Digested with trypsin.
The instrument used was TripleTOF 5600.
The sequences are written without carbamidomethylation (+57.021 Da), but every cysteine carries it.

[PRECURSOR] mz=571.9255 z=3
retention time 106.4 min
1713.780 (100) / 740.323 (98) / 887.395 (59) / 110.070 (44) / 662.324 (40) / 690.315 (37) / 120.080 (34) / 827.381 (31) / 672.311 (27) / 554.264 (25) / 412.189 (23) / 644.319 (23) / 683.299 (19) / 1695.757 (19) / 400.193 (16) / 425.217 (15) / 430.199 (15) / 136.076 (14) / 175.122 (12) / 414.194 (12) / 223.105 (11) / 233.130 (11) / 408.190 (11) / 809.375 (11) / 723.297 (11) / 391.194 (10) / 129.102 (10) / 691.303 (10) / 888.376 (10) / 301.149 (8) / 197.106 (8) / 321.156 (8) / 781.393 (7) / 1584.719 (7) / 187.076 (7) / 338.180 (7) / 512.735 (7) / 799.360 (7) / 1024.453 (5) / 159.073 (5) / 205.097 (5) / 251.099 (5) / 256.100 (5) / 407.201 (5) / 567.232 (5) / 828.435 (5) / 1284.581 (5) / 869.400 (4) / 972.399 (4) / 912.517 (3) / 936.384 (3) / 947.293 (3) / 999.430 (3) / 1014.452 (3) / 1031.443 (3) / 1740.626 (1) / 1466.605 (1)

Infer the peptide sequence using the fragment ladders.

With m/z 571.9255 and charge 3+, the precursor has a neutral mass of 1712.755 Da.

y series, C-terminal end first, starting from the mass of water plus a proton (19.018):
y1 175.122: +156.104 = R
y2 338.180: +163.058 = Y
y3 425.217: +87.037 = S
y4 554.264: +129.047 = E
y5 683.299: +129.035 = E
y6 740.323: +57.024 = G
y7 887.395: +147.072 = F
y8 1024.453: +137.058 = H
y10 1284.581: +260.128 = a gap, perhaps L/I + M(+15.99), or P + Y
y(n) 1584.719: +300.138 = a gap, perhaps H + Y, or N + W
The whole peptide (MH+) lies 129.04 above the last y ion, matching E

b ladder (N-terminus first), start = proton (1.007):
b(n) 430.199: +429.192 = an open gap
b(n) 690.315: +260.116 = a gap, perhaps L/I + M(+15.99), or P + Y
b(n) 827.381: +137.066 = H

Sequence with mass gaps: E[gap 300.138][gap 260.116]HFGEESYR.

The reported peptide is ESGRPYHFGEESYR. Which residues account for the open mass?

The gap of 300.138 is SGR, calculated 300.155.
The gap of 260.116 is PY, calculated 260.116.
Its calculated mass is 1712.754 Da, and the precursor gives 1712.755.

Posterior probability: 0.99
Explained peaks: 740.32 y6, 887.40 y7, 110.07 immonium H, 662.32 a6, 690.32 b6, 120.08 immonium F, 827.38 b7, 672.31 b6-H2O, 554.26 y4, 412.19 b4-H2O, 683.30 y5, 425.22 y3, 430.20 b4, 136.08 immonium Y, 175.12 y1, 414.19 b7++, 408.19 y3-NH3, 809.38 b7-H2O, 723.30 y6-NH3, 321.16 y2-NH3, 1584.72 y13, 338.18 y2, 512.74 y8++, 1024.45 y8, 205.10 internal-FG, 407.20 y3-H2O, 1284.58 y10, 1014.45 b9-NH3